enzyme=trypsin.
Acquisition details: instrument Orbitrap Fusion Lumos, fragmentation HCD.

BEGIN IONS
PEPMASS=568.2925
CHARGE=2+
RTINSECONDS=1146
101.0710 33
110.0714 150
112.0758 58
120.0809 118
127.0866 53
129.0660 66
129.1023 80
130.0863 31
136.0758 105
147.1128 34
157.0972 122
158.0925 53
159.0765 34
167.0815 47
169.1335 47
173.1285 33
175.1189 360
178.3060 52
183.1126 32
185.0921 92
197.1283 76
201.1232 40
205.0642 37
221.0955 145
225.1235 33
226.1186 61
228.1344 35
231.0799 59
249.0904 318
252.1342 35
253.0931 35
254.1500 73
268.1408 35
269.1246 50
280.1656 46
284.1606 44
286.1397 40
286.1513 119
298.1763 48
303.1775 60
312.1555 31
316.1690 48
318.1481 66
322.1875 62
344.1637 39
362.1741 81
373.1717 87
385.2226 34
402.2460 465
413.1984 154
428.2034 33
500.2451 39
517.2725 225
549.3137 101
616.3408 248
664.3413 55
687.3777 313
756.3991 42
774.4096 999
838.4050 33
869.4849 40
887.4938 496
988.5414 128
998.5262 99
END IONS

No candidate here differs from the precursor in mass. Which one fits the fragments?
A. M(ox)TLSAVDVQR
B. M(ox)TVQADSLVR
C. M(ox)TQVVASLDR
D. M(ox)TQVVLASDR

Choice A (M(ox)TLSAVDVQR). The number of matched b and y ions is 11 for A, 4 for B, 4 for C and 4 for D.

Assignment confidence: firm
Annotated peaks: 101.0710 (imm Q) | 158.0925 (y1-NH3) | 159.0765 (internal-SA) | 173.1285 (internal-LS-CO) | 175.1189 (y1) | 183.1126 (internal-LS-H2O) | 185.0921 (b2-CH4SO) | 201.1232 (internal-LS) | 221.0955 (a2) | 228.1344 (internal-VQ) | 231.0799 (b2-H2O) | 249.0904 (b2) | 286.1397 (internal-AVD) | 286.1513 (y2-NH3) | 298.1763 (b3-CH4SO) | 303.1775 (y2) | 344.1637 (b3-H2O) | 362.1741 (b3) | 373.1717 (internal-SAVD) | 385.2226 (y3-NH3) | 402.2460 (y3) | 500.2451 (y4-NH3) | 517.2725 (y4) | 616.3408 (y5) | 687.3777 (y6) | 756.3991 (y7-H2O) | 774.4096 (y7) | 869.4849 (y8-H2O) | 887.4938 (y8) | 988.5414 (y9)